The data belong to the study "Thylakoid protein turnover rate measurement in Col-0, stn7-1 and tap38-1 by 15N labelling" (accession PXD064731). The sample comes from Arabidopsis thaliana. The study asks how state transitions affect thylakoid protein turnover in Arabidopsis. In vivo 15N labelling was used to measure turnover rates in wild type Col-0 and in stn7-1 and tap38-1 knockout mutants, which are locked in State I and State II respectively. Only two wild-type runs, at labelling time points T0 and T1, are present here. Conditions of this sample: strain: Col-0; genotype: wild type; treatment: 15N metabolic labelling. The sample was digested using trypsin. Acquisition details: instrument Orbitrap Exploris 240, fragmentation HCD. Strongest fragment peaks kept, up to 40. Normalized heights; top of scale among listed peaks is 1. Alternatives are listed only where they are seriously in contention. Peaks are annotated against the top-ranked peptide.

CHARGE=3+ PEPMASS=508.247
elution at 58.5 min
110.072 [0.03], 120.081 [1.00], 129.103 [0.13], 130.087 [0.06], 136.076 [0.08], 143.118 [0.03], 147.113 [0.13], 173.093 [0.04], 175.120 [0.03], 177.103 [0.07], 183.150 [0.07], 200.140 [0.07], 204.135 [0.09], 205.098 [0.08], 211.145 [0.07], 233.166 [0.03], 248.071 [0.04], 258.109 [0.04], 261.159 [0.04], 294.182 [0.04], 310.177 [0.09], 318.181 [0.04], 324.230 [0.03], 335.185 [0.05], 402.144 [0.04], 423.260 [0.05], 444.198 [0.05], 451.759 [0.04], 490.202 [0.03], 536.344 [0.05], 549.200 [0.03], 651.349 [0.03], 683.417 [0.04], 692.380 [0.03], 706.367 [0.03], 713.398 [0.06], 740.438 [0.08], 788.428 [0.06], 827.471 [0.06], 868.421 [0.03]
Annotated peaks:
y1 +K 147.11
y2 +Y 310.18
y3 +L 423.26
y4 +L 536.34
y5 +F 683.42
y6 +G 740.44
y7 +S 827.47
b2 +SC[Carbamidomethyl] 248.07
b5 +TAE 549.20
y1-H2O 129.10
y1-NH3 130.09
b4-H2O 402.14
int. TA 173.09
int. GF-CO 177.10
int. GF 205.10
int. FL-CO 233.17
int. FL 261.16
int. GFL 318.18
Imm-F 120.08
Imm-Y 136.08
Leading candidate: SC[Carbamidomethyl]TAEFSGFLLYK
How sure: 0.99
Other candidates: n/a
Theoretical neutral mass: 1521.7174 Da | Bonds covered: 9 of 12 | Protein's organism: Arabidopsis thaliana | Neutral mass: 1521.719 Da